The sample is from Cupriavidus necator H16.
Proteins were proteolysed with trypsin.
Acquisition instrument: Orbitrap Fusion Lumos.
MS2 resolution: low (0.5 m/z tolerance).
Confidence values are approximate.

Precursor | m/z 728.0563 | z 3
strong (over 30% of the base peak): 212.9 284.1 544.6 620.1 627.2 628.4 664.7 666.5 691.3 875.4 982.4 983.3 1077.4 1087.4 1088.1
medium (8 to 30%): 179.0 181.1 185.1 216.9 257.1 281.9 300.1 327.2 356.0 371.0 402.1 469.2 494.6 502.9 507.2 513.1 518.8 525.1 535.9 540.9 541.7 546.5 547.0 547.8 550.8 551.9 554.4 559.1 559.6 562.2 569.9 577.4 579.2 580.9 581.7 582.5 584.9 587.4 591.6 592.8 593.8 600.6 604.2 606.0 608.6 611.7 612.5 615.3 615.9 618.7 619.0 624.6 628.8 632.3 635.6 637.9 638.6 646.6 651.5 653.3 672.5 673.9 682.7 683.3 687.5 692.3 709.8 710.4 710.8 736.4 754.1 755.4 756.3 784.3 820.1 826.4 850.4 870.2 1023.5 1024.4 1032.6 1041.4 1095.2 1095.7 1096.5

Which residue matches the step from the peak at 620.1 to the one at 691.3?
The observed gap, 71.2, agrees with the residue mass of alanine (A), 71.0.

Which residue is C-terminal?
Arginine [R].

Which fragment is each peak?
620.1	y5
691.3	y6 +A
875.4	y8 +AI
1087.4	y10 +PD
544.6	y10²⁺
371.0	b4
683.3	b7 +QAI
982.4	b10 +ALD
181.1	b2-H2O
850.4	b9-NH3
692.3	y6 isotope

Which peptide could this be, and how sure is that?
TPATQAIALDLPDAIANAM(ox)LR - 99%